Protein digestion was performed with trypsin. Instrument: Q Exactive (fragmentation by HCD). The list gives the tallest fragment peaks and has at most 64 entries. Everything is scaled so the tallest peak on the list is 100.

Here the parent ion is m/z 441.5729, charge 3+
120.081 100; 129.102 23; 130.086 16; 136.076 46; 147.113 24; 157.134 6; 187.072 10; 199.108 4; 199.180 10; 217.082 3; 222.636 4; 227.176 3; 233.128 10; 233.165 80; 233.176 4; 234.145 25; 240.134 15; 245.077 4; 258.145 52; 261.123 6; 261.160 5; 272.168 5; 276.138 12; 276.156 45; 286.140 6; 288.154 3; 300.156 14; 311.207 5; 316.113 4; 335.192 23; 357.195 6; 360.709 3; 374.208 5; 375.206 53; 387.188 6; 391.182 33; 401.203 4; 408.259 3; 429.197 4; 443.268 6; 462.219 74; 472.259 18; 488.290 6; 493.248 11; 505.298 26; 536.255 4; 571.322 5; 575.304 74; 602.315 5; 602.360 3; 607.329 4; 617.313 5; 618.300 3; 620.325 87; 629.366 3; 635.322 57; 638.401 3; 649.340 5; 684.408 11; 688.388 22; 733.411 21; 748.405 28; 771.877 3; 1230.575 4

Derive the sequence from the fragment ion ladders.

Precursor m/z = 441.5729, charge = 3+, neutral mass = 1321.697 Da.

y ions in order from the C-terminus, measured from water plus a proton (19.018):
y1 147.113: +128.095 = K
y2 276.156: +129.043 = E
y3 391.182: +115.026 = D
y4 462.219: +71.037 = A
y5 575.304: +113.085 = L/I
y6 688.388: +113.084 = L/I
Step from the final y ion to the whole peptide (MH+): 634.32 = an unassigned stretch

Here is the b series, read from the N-terminus and starting from a proton (1.007):
b2 276.138: +275.131 = tentatively F + Q, or K + M(+15.99), order unknown
b3 375.206: +99.068 = V
b4 472.259: +97.053 = P
b5 635.322: +163.063 = Y
b6 748.405: +113.083 = L/I

What the steps support is {275.131}VPYLLADEK; they leave the rest open. Leu and Ile weigh the same, so both are written L.

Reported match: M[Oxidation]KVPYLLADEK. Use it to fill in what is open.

Gap 275.131 -> M[Oxidation]K (275.130)
Peptide mass: 1321.695 Da (calculated).

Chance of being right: 99%
Ion assignments: 147.113 is y1 | 276.156 is y2 | 391.182 is y3 | 462.219 is y4 | 575.304 is y5 | 288.154 is y5^2 | 688.388 is y6 | 276.138 is b2 | 375.206 is b3 | 472.259 is b4 | 635.322 is b5 | 748.405 is b6 | 129.102 is y1-18 | 130.086 is y1-17 | 258.145 is y2-18 | 311.207 is b3-64 | 357.195 is b3-18 | 408.259 is b4-64 | 571.322 is b5-64 | 617.313 is b5-18 | 618.300 is b5-17 | 684.408 is b6-64 | 607.329 is a5 | 187.072 is internal AD | 199.180 is internal LL-28 | 217.082 is internal DE-28 | 227.176 is internal LL | 233.128 is internal PY-28 | 245.077 is internal DE | 261.123 is internal PY | 300.156 is internal LAD | 316.113 is internal ADE | 374.208 is internal PYL | 429.197 is internal LADE | 488.290 is internal KVPY | 136.076 is imm Y